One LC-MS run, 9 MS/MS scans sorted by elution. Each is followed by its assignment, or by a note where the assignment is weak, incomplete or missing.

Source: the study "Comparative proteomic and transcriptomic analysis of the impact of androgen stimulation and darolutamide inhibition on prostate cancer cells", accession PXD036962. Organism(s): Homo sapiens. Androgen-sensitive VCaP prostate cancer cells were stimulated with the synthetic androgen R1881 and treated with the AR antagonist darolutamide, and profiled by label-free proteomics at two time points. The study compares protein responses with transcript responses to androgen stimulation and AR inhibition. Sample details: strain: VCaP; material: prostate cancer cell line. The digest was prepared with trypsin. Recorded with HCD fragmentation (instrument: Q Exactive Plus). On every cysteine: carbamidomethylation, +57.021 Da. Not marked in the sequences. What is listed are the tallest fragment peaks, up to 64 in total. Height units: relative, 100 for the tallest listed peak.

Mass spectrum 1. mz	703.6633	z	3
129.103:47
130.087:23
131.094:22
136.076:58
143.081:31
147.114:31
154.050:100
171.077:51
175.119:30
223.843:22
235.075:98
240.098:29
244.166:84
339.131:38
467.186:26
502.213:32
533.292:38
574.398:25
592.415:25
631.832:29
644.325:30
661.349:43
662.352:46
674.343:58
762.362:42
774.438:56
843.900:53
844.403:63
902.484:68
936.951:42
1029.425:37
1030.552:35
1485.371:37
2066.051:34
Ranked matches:
  SM[Oxidation]SVYCTPTRPHPTGQGSK isolated at M+2	90%
Chemical formula: C87H139N27O30S2; Monoisotopic mass: 2105.9623 Da
Interpreted peaks: 235.08 is b(2); 844.40 is y(15)^2 isotope; 136.08 is imm(Y); 674.34 is y(7); 843.90 is y(15)^2; 171.08 is b(2)-64; 129.10 is y(1)-18; 762.36 is y(14)^2; 936.95 is y(17)^2; 147.11 is y(1); 631.83 is y(12)^2; 130.09 is y(1)-17

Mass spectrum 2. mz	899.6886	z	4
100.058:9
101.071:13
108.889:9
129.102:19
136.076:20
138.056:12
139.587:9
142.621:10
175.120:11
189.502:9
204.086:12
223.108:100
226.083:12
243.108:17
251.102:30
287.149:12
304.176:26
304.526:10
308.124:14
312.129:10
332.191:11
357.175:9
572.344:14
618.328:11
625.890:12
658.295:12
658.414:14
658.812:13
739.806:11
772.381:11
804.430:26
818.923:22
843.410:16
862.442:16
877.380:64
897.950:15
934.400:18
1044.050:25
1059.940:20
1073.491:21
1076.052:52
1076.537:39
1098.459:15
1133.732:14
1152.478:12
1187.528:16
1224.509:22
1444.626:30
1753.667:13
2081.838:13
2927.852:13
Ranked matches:
  FRPENQATENQEPSTAASGPASAATM[Oxidation]KPHPTVQK isolated at M+1	90%
Chemical formula: C151H240N46O54S; Monoisotopic mass: 3593.7169 Da
Interpreted peaks: 1076.05 is y(22)^2; 1444.63 is b(12); 304.18 is b(2); 1044.05 is y(22)-64^2; 818.92 is y(16)^2; 1073.49 is b(9); 129.10 is y(1)-18; 843.41 is b(7); 1187.53 is b(10); 862.44 is y(17)^2; 897.95 is y(18)^2; 572.34 is y(5); 101.07 is imm(Q); 658.30 is b(11)^2; 287.15 is b(2)-17; 772.38 is b(6); 618.33 is y(11)-18^2; 357.18 is internal PSTA

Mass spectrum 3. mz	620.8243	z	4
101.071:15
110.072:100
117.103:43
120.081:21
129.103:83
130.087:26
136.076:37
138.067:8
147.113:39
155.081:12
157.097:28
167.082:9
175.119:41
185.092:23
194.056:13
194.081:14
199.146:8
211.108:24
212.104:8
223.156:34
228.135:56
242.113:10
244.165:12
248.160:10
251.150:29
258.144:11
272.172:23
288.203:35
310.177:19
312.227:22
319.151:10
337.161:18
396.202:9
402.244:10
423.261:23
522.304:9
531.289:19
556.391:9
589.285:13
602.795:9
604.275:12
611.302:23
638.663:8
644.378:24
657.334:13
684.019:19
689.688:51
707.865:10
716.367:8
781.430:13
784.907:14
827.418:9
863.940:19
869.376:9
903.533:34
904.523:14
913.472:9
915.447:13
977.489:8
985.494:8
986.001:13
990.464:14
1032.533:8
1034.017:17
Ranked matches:
  VQPSPGSVGTHQLASGGHHIEVQR isolated at M+2	99%
Chemical formula: C105H168N36O34; Monoisotopic mass: 2477.2524 Da
Interpreted peaks: 110.07 is imm(H); 228.14 is b(2); 689.69 is y(20)^3; 175.12 is y(1); 211.11 is b(2)-17; 644.38 is y(5); 531.29 is y(4); 863.94 is y(16)^2; 1034.02 is y(20)^2; 101.07 is imm(Q); 784.91 is y(14)^2; 986.00 is y(19)^2 isotope; 781.43 is y(6); 657.33 is y(19)^3; 258.14 is internal VGT; 242.11 is internal SPG; 707.87 is y(13)-17^2; 402.24 is y(3); 913.47 is y(17)^2; 985.49 is y(19)^2; 716.37 is y(13)^2; 1032.53 is y(9)

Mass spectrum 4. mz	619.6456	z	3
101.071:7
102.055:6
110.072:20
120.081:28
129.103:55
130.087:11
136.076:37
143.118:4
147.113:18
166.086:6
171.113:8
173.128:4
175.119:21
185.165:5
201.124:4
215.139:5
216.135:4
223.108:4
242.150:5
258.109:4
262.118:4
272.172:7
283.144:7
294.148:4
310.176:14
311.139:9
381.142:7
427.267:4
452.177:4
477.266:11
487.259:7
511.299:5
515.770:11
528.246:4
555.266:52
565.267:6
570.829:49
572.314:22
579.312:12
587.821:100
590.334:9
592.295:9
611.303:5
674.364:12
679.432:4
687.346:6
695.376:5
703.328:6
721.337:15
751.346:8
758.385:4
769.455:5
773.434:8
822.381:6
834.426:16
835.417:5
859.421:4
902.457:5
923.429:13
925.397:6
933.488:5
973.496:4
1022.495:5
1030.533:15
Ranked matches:
  KVAQYM[Oxidation]ADVLEDSKDK isolated at M+1	99%
Chemical formula: C79H130N20O29S; Monoisotopic mass: 1854.9033 Da
Interpreted peaks: 129.10 is y(1)-18; 136.08 is imm(Y); 572.31 is b(5)-18; 147.11 is y(1); 834.43 is y(7); 721.34 is y(6); 923.43 is b(8); 477.27 is y(4); 130.09 is y(1)-17; 592.30 is y(5); 590.33 is b(5); 101.07 is imm(Q); 102.06 is imm(E); 703.33 is y(6)-18; 1022.50 is b(9); 933.49 is y(8); 427.27 is b(4)

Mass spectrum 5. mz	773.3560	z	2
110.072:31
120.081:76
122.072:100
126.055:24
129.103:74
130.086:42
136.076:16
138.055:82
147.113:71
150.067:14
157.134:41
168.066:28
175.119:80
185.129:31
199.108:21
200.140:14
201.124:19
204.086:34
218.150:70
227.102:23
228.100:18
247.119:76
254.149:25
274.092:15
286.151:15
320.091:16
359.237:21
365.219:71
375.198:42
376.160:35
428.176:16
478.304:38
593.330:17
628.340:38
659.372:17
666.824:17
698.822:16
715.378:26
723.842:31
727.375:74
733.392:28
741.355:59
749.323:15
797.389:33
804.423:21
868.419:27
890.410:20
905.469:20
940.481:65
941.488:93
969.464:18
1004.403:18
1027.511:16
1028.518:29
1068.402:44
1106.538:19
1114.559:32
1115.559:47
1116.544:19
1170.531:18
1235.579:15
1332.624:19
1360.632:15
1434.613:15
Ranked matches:
  [Formyl]-HPESNTAGMDIFAK	25%
  HPES[Formyl]NTAGMDIFAK	10%
  something unlisted	65%
The site of the modification is ambiguous.
Interpreted peaks (first sequence): 120.08 is imm(F); 129.10 is y(1)-18; 365.22 is y(3); 147.11 is y(1); 218.15 is y(2); 1068.40 is b(10); 130.09 is y(1)-17; 478.30 is y(4); 110.07 is imm(H); 201.12 is y(2)-17; 593.33 is y(5); 428.18 is internal PESN; 200.14 is y(2)-18

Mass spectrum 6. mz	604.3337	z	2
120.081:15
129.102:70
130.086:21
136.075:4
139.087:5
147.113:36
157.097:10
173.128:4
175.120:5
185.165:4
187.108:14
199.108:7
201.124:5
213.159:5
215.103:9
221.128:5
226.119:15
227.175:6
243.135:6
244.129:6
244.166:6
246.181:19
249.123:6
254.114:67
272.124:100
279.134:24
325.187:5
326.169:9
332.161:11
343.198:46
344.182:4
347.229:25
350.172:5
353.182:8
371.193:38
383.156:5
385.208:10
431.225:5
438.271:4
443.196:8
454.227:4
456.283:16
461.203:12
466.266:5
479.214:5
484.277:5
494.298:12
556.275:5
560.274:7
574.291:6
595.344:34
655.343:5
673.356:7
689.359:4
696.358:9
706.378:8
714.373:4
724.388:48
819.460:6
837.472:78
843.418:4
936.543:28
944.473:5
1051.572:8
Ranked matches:
  [Formyl]-KDVLETFTVK	90%
Chemical formula: C55H90N12O18; Monoisotopic mass: 1206.6496 Da
Interpreted peaks: 272.12 is b(2); 837.47 is y(7); 129.10 is a(1); 254.11 is b(2)-18; 724.39 is y(6); 343.20 is a(3); 371.19 is b(3); 147.11 is y(1); 595.34 is y(5); 936.54 is y(8); 347.23 is y(3); 130.09 is y(1)-17; 246.18 is y(2); 456.28 is a(4); 120.08 is imm(F); 187.11 is internal DV-28; 494.30 is y(4); 332.16 is internal TFT-18; 157.10 is b(1); 696.36 is b(6)-18; 326.17 is internal LET-18; 215.10 is internal DV; 353.18 is b(3)-18; 1051.57 is y(9); 706.38 is y(6)-18; 244.13 is a(2); 249.12 is internal TF; 819.46 is y(7)-18; 243.14 is internal LE; 350.17 is internal TFT; 944.47 is b(8)-18; 431.23 is b(7)^2; 201.12 is internal TV; 213.16 is internal VL; 479.21 is internal ETFT; 221.13 is internal TF-28; 466.27 is b(4)-18; 484.28 is b(4); 843.42 is b(7)-18; 173.13 is internal TV-28; 344.18 is internal LET; 185.17 is internal VL-28; 714.37 is b(6)

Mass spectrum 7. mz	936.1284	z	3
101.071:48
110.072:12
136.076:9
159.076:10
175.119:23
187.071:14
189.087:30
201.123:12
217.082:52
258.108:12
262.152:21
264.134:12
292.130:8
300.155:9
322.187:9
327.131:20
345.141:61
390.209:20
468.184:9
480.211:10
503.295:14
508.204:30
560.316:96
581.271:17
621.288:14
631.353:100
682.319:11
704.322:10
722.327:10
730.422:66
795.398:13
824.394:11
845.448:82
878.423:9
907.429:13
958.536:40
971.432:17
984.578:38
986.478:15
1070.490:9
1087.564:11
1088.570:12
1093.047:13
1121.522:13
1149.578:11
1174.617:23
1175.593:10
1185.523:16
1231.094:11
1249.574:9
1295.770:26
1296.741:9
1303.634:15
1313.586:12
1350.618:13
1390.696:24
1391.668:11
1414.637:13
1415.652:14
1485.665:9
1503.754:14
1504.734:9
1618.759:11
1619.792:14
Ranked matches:
  SEQYLTLSGAHDLSESELDVAGLQSR isolated at M+1	99%
Chemical formula: C118H189N33O46; Monoisotopic mass: 2804.3464 Da
Interpreted peaks: 631.35 is y(6); 560.32 is y(5); 845.45 is y(8); 730.42 is y(7); 345.14 is b(3); 217.08 is b(2); 101.07 is imm(Q); 958.54 is y(9); 508.20 is b(4); 189.09 is a(2); 1390.70 is y(13); 175.12 is y(1); 1174.62 is y(11); 262.15 is y(2); 390.21 is y(3); 327.13 is b(3)-18; 1303.63 is y(12); 1503.75 is y(14); 503.30 is y(4); 621.29 is b(5); 1093.05 is y(21)^2; 110.07 is imm(H); 264.13 is internal QY-28; 201.12 is internal LS; 258.11 is internal EQ; 1088.57 is y(10) isotope; 1087.56 is y(10); 1231.09 is y(23)^2; 1149.58 is y(22)^2; 704.32 is b(6)-18; 480.21 is a(4); 722.33 is b(6); 878.42 is y(16)^2; 1485.67 is b(14)-17; 136.08 is imm(Y); 292.13 is internal QY

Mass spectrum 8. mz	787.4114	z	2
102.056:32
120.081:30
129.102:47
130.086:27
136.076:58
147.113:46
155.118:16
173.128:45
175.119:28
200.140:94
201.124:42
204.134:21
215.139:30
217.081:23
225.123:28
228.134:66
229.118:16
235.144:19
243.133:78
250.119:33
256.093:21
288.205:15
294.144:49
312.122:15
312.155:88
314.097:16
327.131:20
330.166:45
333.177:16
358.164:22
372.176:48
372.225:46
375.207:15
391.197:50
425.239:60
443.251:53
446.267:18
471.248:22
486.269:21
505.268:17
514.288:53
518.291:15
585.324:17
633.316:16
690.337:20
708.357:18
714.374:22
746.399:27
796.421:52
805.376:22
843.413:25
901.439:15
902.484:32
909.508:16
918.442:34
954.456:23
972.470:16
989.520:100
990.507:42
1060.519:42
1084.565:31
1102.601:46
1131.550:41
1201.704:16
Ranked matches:
  [Formyl]-LTSLAAALDENKDGK	90%
Chemical formula: C66H112N18O26; Monoisotopic mass: 1572.7995 Da
Interpreted peaks: 312.16 is b(3)-18; 243.13 is b(2); 425.24 is b(4)-18; 514.29 is b(5); 443.25 is b(4); 129.10 is y(1)-18; 147.11 is y(1); 330.17 is b(3); 1060.52 is y(10); 1131.55 is y(11); 918.44 is y(8); 102.06 is imm(E); 215.14 is a(2); 225.12 is b(2)-18; 130.09 is y(1)-17; 358.16 is internal LDE; 805.38 is y(7); 204.13 is y(2); 690.34 is y(6); 708.36 is y(14)-17^2; 585.32 is b(6); 972.47 is y(9)-17; 901.44 is y(8)-17

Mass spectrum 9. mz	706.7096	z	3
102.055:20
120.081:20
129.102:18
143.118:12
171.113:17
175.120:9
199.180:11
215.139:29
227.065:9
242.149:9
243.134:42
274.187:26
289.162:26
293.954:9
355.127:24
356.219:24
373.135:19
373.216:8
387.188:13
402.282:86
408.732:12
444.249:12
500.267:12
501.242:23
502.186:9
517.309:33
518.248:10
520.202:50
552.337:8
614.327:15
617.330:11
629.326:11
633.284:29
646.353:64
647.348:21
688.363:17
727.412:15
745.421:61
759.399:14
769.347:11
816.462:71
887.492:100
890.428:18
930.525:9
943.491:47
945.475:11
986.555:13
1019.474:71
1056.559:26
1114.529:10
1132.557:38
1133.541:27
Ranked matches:
  [Formyl]-ESQFLKEELVAAVEDVRK	85%
  something unlisted	15%
Chemical formula: C93H152N24O32; Monoisotopic mass: 2117.1004 Da
Interpreted peaks: 887.49 is y(8); 402.28 is y(3); 1019.47 is b(8); 816.46 is y(7); 646.35 is y(5); 745.42 is y(6); 520.20 is b(4); 243.13 is internal EL; 1132.56 is b(9); 517.31 is y(4); 215.14 is internal EL-28; 633.28 is b(5); 355.13 is b(3)-18; 501.24 is b(8)-18^2; 102.06 is imm(E); 120.08 is imm(F); 373.14 is b(3); 890.43 is b(7); 129.10 is y(1)-18; 171.11 is internal VA; 727.41 is y(6)-18; 986.56 is y(9); 387.19 is internal KEE; 408.73 is y(7)^2; 143.12 is internal VA-28; 444.25 is y(8)^2; 629.33 is y(5)-17; 1114.53 is b(9)-18; 227.07 is b(2)-18; 242.15 is internal VAA; 502.19 is b(4)-18; 373.22 is y(6)^2